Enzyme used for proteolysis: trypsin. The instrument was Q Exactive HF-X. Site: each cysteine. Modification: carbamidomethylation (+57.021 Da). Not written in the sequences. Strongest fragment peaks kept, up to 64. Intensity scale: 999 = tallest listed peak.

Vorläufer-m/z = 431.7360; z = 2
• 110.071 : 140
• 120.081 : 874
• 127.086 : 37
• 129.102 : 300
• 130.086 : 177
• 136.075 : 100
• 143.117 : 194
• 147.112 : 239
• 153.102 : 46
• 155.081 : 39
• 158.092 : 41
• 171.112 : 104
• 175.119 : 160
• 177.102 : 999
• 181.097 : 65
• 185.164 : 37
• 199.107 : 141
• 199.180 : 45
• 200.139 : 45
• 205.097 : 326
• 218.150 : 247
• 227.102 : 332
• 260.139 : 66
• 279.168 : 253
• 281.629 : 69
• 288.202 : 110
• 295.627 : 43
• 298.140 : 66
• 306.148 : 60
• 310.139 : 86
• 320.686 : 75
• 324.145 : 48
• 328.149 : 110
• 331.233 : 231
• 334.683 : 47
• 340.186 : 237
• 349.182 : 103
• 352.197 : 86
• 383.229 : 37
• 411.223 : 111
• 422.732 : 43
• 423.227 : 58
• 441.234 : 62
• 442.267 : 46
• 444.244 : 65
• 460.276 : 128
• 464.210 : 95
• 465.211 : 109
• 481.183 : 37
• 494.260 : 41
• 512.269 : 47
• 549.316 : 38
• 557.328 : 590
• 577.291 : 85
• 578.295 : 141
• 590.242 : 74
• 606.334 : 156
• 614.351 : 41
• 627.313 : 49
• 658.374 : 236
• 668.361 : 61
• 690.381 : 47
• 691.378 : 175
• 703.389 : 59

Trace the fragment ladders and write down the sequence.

Neutral precursor mass: 861.457 Da, from m/z 431.7360 at charge 2+.

The y series is read from the C-terminus and starts from water plus a proton (19.018):
y1 147.112: +128.094 = K
y2 218.150: +71.038 = A
y3 331.233: +113.083 = L/I
y4 460.276: +129.043 = E
y5 557.328: +97.052 = P
y6 658.374: +101.046 = T
Whole peptide (MH+) minus the last y ion: 204.09 = a gap, perhaps F + G

That gives <204.09>TPELAK; these steps do not settle the rest. Leu and Ile weigh the same, so both are written L.

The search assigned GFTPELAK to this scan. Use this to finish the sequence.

204.09: GF, 204.090 by calculation
The peptide's calculated mass is 861.460 Da.

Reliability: 99%
Assigned peaks: y1 = 147.112, y2 = 218.150, y3 = 331.233, y4 = 460.276, y5 = 557.328, y5^2 = 279.168, y6 = 658.374, b2 = 205.097, y1-H2O = 129.102, y1-NH3 = 130.086, y2-H2O = 200.139, y4-H2O = 442.267, y6-H2O^2 = 320.686, b6-H2O = 627.313, a2 = 177.102, prec-H2O^2 = 422.732, prec-NH3^2 = 423.227, int(TP-CO) = 171.112, int(TP-H2O) = 181.097, int(TP) = 199.107, int(PE) = 227.102, int(TPE-H2O) = 310.139, int(TPE) = 328.149, int(PEL) = 340.186, int(PELA) = 411.223, int(TPEL) = 441.234, Imm-F = 120.081